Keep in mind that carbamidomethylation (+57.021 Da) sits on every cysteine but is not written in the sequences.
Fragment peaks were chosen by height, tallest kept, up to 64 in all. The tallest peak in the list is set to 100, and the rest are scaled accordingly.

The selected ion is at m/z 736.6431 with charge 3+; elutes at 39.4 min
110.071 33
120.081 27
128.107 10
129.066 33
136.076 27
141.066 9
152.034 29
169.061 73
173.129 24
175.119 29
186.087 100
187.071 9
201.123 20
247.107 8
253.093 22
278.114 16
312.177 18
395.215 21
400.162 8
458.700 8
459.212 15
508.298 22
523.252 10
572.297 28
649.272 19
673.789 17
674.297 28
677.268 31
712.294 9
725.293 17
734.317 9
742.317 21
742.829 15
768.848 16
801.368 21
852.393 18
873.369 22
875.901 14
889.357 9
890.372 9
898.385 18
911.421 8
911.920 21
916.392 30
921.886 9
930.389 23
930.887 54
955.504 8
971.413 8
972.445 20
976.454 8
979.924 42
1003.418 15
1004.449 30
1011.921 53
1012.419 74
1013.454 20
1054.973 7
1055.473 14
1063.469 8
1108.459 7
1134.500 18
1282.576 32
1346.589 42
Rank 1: GQYNFDHPDAFDNDLM[Oxidation]HR 99%
Chemical formula: C95H130N28O32S | Calculated monoisotopic mass: 2206.9127 Da | Intensity explained: 65% | Taxon: Homo sapiens | Neutral mass: 2206.907 Da | Stretches of unproven order: G1-Q2, F5-D6, P8-D9, N13-D14
Fragment annotation: 186.087 = b2; 1012.419 = y16 2+ isotope; 169.061 = b2-NH3; 1011.921 = y16 2+; 1346.589 = y11; 979.924 = y16-CH4SO 2+; 110.071 = H immonium; 1282.576 = y11-CH4SO; 916.392 = y7; 175.119 = y1; 572.297 = y4; 136.076 = Y immonium; 120.081 = F immonium; 930.389 = y15 2+; 508.298 = y4-CH4SO; 873.369 = y14 2+; 253.093 = DH internal; 801.368 = y6; 742.317 = y12 2+; 395.215 = y3-CH4SO; 852.393 = y7-CH4SO; 312.177 = y2; 1134.500 = y9; 898.385 = y7-H2O; 725.293 = b6; 673.789 = y11 2+; 278.114 = YN internal; 459.212 = y3; 1003.418 = y16-NH3 2+; 921.886 = y15-NH3 2+; 187.071 = DA internal; 400.162 = FDH internal; 1063.469 = y8; 458.700 = y7 2+

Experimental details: The specimen is from Homo sapiens. Peptides were produced with trypsin as the protease. Precursors were fragmented using HCD.